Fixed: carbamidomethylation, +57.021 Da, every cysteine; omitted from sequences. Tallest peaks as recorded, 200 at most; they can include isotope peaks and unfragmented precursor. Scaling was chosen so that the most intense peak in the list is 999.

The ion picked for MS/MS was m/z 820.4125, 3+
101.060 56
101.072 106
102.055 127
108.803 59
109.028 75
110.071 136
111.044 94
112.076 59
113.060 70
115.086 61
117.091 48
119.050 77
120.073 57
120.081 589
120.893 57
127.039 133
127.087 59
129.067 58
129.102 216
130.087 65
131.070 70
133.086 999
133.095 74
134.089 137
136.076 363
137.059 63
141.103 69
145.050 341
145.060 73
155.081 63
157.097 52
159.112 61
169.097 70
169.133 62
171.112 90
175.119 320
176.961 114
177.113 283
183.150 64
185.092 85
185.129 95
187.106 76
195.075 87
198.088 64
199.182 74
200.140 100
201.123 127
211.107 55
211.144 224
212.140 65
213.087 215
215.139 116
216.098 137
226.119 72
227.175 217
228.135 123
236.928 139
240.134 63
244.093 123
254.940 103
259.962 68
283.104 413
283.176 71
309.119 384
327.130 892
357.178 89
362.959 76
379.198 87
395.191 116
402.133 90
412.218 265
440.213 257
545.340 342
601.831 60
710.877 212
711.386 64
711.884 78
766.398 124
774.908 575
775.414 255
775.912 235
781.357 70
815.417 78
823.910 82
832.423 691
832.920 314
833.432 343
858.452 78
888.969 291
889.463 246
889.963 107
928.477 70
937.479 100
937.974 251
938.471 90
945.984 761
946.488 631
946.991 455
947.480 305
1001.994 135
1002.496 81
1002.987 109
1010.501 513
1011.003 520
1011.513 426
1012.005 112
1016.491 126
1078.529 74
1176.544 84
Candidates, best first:
1) (pyro)-QTNLENLDQAFSVAERDLGVTR | near certain
Monoisotopic mass: 2458.2088 Da | Error: +2.8 ppm | Explained intensity: 60% | Bonds covered: 11 of 21 | Protein: Plectin (PLEC, Q15149) | Location: 350-371 | Species: Homo sapiens | Measured neutral mass: 2458.216 Da | Residues the ladder does not order: Q1-T2, A10-F11, S12-D17, L18-T21
Peak annotations: 175.12 is y1, 545.34 is y5, 601.83 is y11++, 710.88 is y13++, 774.91 is y14++, 832.42 is y15++, 888.97 is y16++, 945.98 is y17++, 1010.50 is y18++, 213.09 is b2, 327.13 is b3, 440.21 is b4, 928.48 is y8-NH3, 766.40 is y14-NH3++, 823.91 is y15-NH3++, 937.48 is y17-NH3++, 1001.99 is y18-NH3++, 195.08 is b2-H2O, 309.12 is b3-H2O, 185.09 is a2, 412.22 is a4, 129.10 is int(GV-CO), 157.10 is int(GV), 159.11 is int(SV-CO), 169.10 is int(SV-H2O), 171.11 is int(VA), 187.11 is int(SV), 198.09 is int(TN-H2O), 200.14 is int(NL-CO), 201.12 is int(VT), 216.10 is int(TN), 228.14 is int(NL), 244.09 is int(EN), 357.18 is int(NLE), 101.07 is imm. Q, 102.06 is imm. E, 120.08 is imm. F, 775.41 is y14++ 13C, 775.91 is y14++ 13C2, 832.92 is y15++ 13C, 889.46 is y16++ 13C, 889.96 is y16++ 13C2, 946.49 is y17++ 13C, 946.99 is y17++ 13C2, 1002.50 is y18-NH3++ 13C, 1011.00 is y18++ 13C, 1011.51 is y18++ 13C2

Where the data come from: The specimen is from Homo sapiens. Conditions of this sample: material: breast tumour tissue (FFPE) spiked with super-SILAC mix. The proteins were cleaved with trypsin. Fragmentation was carried out by HCD.